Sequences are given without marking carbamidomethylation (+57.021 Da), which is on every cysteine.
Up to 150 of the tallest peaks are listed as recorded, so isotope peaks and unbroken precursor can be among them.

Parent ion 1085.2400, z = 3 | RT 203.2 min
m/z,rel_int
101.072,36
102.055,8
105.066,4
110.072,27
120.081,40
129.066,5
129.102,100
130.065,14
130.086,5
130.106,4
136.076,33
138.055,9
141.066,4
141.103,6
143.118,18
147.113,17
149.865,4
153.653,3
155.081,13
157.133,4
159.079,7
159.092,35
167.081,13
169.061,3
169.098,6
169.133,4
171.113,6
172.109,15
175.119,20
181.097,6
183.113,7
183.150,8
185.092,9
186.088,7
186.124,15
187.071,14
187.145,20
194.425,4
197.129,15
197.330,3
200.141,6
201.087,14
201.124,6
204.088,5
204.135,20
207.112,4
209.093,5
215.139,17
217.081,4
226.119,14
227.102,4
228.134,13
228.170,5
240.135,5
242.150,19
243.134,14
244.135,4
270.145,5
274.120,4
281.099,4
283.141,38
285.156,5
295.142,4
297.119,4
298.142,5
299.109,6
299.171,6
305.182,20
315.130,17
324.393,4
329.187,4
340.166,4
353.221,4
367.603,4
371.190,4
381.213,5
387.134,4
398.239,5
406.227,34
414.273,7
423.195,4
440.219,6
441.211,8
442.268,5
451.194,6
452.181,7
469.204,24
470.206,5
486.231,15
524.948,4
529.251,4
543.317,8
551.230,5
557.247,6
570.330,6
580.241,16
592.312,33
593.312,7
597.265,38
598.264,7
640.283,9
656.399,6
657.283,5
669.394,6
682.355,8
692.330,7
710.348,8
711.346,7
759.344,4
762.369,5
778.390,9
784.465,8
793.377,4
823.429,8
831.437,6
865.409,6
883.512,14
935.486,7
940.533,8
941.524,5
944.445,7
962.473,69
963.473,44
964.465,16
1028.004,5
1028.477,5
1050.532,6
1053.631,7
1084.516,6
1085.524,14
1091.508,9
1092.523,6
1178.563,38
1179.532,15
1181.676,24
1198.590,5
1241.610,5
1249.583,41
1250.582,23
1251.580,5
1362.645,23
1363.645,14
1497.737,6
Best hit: TLKAEIQVGLQPGQGEQLLASEPSWWTTGK as its M+1 isotope, probability 0.90
Modifications: none
Formula: C146H230N38O46
Neutral mass: 3252.698 Da (M+1 peak)
Fragment annotation:
y1 147.113
y2 204.135
y3 305.182
y4 406.227
y5 592.312
y6 778.390
y7 865.409
y8 962.473
y9 1091.508
y10 1178.563
y11 1249.583
y12 1362.645
b2 215.139
b4 414.273
b5 543.317
b6 656.399
b7 784.465
b8 883.512
b8^2+ 442.268
b9 940.533
b10 1053.631
b11 1181.676
y1-H2O 129.102
y1-NH3 130.086
y2-H2O 186.124
y8-H2O 944.445
y19-NH3^2+ 1028.004
b2-H2O 197.129
a2 187.145
int. QPG 283.141
int. QVG 285.156
int. QGE-H2O 297.119
int. GLQ 299.171
int. QGE 315.130
int. EIQ 371.190
int. IQVG 398.239
int. PGQGE 469.204
int. PSWW 557.247
int. PGQGEQ 597.265
int. PSWWTT 759.344
imm. Q 101.072
imm. E 102.055
imm. W 159.092
y1-H2O M+1 130.106
int. PGQGE M+1 470.206
y5 M+1 593.312
int. PGQGEQ M+1 598.264
y8 M+1 963.473
y11 M+1 1250.582
y11 M+2 1251.580
y12 M+1 1363.645

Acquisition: The material is from Homo sapiens. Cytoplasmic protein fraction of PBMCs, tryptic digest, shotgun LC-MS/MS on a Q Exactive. Experimental condition: material: peripheral blood mononuclear cells; treatment: inflammatory stimulation plus dexamethasone; extract: cytoplasmic proteins. Proteins were subjected to digestion with trypsin. The spectra were recorded with HCD fragmentation.